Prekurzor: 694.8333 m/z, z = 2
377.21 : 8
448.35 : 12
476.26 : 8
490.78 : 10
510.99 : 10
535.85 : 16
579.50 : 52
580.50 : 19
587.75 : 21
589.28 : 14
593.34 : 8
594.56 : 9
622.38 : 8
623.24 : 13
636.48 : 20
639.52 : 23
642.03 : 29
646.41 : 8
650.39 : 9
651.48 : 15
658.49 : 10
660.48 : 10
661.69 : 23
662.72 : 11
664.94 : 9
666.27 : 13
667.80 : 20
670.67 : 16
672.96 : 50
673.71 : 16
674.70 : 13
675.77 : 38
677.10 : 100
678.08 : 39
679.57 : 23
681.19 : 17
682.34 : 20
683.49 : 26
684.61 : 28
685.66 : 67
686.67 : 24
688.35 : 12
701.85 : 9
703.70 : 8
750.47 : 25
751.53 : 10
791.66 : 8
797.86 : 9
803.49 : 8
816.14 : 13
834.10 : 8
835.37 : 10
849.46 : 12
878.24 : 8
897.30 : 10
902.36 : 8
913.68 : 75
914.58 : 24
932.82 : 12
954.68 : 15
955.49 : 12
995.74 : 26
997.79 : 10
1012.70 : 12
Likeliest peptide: FDNVYYQNAVR
Estimated confidence: 0.90
PTMs: none
Formula: C63H89N17O19
Precursor mass error: -0.0 ppm
Cleavages seen: 3 of 10
Precursor neutral mass: 1387.652 Da
Residues whose order the peaks leave open: F1-N3, Y6-R11
Annotation:
377.21 : 8 [b3]
448.35 : 12 [a4]
476.26 : 8 [b4]
490.78 : 10 [unassigned]
510.99 : 10 [unassigned]
535.85 : 16 [unassigned]
579.50 : 52 [unassigned]
580.50 : 19 [unassigned]
587.75 : 21 [unassigned]
589.28 : 14 [unassigned]
593.34 : 8 [unassigned]
594.56 : 9 [unassigned]
622.38 : 8 [b5-NH3]
623.24 : 13 [unassigned]
636.48 : 20 [unassigned]
639.52 : 23 [b5]
642.03 : 29 [unassigned]
646.41 : 8 [unassigned]
650.39 : 9 [unassigned]
651.48 : 15 [unassigned]
658.49 : 10 [unassigned]
660.48 : 10 [unassigned]
661.69 : 23 [unassigned]
662.72 : 11 [unassigned]
664.94 : 9 [unassigned]
666.27 : 13 [unassigned]
667.80 : 20 [unassigned]
670.67 : 16 [unassigned]
672.96 : 50 [unassigned]
673.71 : 16 [unassigned]
674.70 : 13 [unassigned]
675.77 : 38 [unassigned]
677.10 : 100 [unassigned]
678.08 : 39 [unassigned]
679.57 : 23 [unassigned]
681.19 : 17 [unassigned]
682.34 : 20 [unassigned]
683.49 : 26 [unassigned]
684.61 : 28 [unassigned]
685.66 : 67 [p-H2O^2]
686.67 : 24 [unassigned]
688.35 : 12 [unassigned]
701.85 : 9 [unassigned]
703.70 : 8 [unassigned]
750.47 : 25 [y6]
751.53 : 10 [y6 13C]
791.66 : 8 [unassigned]
797.86 : 9 [unassigned]
803.49 : 8 [unassigned]
816.14 : 13 [unassigned]
834.10 : 8 [unassigned]
835.37 : 10 [unassigned]
849.46 : 12 [unassigned]
878.24 : 8 [unassigned]
897.30 : 10 [unassigned]
902.36 : 8 [unassigned]
913.68 : 75 [y7]
914.58 : 24 [y7 13C]
932.82 : 12 [unassigned]
954.68 : 15 [unassigned]
955.49 : 12 [unassigned]
995.74 : 26 [unassigned]
997.79 : 10 [unassigned]
1012.70 : 12 [y8]

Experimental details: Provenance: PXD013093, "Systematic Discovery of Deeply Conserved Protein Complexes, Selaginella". The sample was taken from Selaginella moellendorffii. The sample: run type: fraction series; material: green tissue; extract: native protein extract, size exclusion chromatography; fraction: SEC fraction 33. Digested with trypsin. Instrument used: Orbitrap Fusion Lumos. Fragment masses are of low resolution, good to about 0.5 m/z.